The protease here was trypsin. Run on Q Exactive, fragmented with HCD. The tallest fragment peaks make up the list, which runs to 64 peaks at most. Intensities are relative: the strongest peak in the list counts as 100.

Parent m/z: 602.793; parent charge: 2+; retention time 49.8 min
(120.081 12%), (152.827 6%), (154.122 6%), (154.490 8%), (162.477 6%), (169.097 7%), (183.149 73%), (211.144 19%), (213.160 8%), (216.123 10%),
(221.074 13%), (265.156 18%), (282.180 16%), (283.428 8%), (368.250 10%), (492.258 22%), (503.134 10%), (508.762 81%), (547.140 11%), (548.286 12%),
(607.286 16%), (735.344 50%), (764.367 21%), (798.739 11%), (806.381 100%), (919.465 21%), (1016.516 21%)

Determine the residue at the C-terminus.
Arginine, symbol R.

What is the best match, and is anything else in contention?
1) GMPLAQDVSMR: almost certain

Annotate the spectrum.
y4+ = 492.258, y5+ +D = 607.286, y6+ +Q = 735.344, y7+ +A = 806.381, y8+ +L = 919.465, y9+ +P = 1016.516, y9++ = 508.762, int PL-CO = 183.149, int PL = 211.144, int PLA = 282.180

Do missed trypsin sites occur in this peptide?
No site was missed.

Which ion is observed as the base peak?
The ion at m/z 806.381 is y7+, corresponding to the last 7 residues (AQDVSMR), charge 1+.

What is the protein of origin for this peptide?
AAA family ATPase (THSYN_11765, A0A2K8U7N7), residues 367 to 377.